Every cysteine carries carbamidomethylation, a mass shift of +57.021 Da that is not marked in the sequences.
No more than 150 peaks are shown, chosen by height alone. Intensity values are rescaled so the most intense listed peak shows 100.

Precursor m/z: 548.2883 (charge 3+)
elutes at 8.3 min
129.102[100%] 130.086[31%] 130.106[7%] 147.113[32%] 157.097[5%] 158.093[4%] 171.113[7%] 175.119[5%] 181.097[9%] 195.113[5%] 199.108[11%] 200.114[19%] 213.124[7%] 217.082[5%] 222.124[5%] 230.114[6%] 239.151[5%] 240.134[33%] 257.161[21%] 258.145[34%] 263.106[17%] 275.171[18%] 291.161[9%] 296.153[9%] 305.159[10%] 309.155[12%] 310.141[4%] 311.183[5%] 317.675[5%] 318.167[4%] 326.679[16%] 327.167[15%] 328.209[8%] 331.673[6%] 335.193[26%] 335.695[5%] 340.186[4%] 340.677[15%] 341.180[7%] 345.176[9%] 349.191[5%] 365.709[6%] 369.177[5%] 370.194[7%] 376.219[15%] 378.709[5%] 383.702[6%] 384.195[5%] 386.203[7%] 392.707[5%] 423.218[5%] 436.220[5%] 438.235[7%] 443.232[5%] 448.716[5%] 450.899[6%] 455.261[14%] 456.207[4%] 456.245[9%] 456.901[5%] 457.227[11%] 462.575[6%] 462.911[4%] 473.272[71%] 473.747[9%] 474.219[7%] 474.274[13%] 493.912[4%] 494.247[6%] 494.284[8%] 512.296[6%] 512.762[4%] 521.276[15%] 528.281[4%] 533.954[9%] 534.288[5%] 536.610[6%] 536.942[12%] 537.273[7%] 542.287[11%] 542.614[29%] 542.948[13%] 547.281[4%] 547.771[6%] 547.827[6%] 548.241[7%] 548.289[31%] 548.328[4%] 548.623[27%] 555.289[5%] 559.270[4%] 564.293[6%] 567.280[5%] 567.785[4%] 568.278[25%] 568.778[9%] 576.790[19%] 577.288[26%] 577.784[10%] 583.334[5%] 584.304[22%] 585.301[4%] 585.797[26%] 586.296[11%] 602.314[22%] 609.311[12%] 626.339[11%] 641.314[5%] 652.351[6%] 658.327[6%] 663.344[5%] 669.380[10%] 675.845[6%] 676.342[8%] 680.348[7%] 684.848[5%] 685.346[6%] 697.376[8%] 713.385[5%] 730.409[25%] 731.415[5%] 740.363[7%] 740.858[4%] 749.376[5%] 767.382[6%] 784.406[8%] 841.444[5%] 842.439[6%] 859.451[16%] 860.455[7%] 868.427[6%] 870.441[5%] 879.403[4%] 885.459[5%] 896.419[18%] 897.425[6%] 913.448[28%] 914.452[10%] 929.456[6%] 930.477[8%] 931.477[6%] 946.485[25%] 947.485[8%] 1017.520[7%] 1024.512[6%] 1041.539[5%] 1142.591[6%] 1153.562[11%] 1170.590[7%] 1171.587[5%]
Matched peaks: 147.113 y1; 275.171 y2; 376.219 y3; 473.272 y4; 602.314 y5; 730.409 y6; 365.709 y6++; 859.451 y7; 946.485 y8; 473.747 y8++; 1017.520 y9; 658.327 y12++; 200.114 b1; 328.209 b2; 512.296 b4; 626.339 b5; 697.376 b6; 349.191 b6++; 784.406 b7; 392.707 b7++; 913.448 b8; 457.227 b8++; 1041.539 b9; 521.276 b9++; 1170.590 b10; 585.797 b10++; 684.848 b12++; 129.102 y1-H2O; 130.086 y1-NH3; 257.161 y2-H2O; 258.145 y2-NH3; 455.261 y4-H2O; 456.245 y4-NH3; 584.304 y5-H2O; 713.385 y6-NH3; 841.444 y7-H2O; 929.456 y8-NH3; 311.183 b2-NH3; 494.284 b4-H2O; 609.311 b5-NH3; 305.159 b5-NH3++; 680.348 b6-NH3; 340.186 b6-H2O++; 340.677 b6-NH3++; 767.382 b7-NH3; 383.702 b7-H2O++; 384.195 b7-NH3++; 896.419 b8-NH3; 448.716 b8-NH3++; 1024.512 b9-NH3; 512.762 b9-NH3++; 1153.562 b10-NH3; 576.790 b10-H2O++; 577.288 b10-NH3++; 675.845 b12-H2O++; 740.363 b13-NH3++; 669.380 a6; 885.459 a8; 1142.591 a10; 542.287 p-H2O+++; 542.614 p-NH3+++; 548.289 p+++; 171.113 internal PT-CO; 181.097 internal PT-H2O; 199.108 internal PT; 217.082 internal SE; 230.114 internal TQ; 309.155 internal PTQ-H2O; 327.167 internal PTQ; 345.176 internal SEK; 456.207 internal EPTQ; 474.219 internal SEKE; 130.106 y1-H2O 13C; 341.180 b6-NH3++ 13C; 474.274 y4 13C; 542.948 p-NH3+++ 13C; 548.623 p+++ 13C; 577.784 b10-NH3++ 13C; 586.296 b10++ 13C; 676.342 b12-H2O++ 13C; 685.346 b12++ 13C; 731.415 y6 13C; 740.858 b13-NH3++ 13C; 860.455 y7 13C; 897.425 b8-NH3 13C; 914.452 b8 13C; 947.485 y8 13C; 1171.587 b10 13C
Likeliest peptide: [Carbamyl]-RKPSNASEKEPTQK [near certain, 99%]
Modifications: carbamylation on the N-terminus; Molecular formula: C67H115N23O25; Calculated monoisotopic mass: 1641.8434 Da; Mass error: -0.2 ppm; Share of listed intensity explained: 73%; Backbone bonds with an ion: 12 of 13; Neutral mass: 1641.843 Da; Order taken from the database: P3-S4

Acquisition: The material is from Homo sapiens. Recorded for this sample: clinical group: histologically normal; time: adult; material: natural killer cells; extract: basic reversed-phase peptide fractionation; method: basic reversed-phase fractionation, LTQ Orbitrap Elite; fraction: 07. Peptides were generated by digestion with trypsin. MS/MS fragmentation: HCD.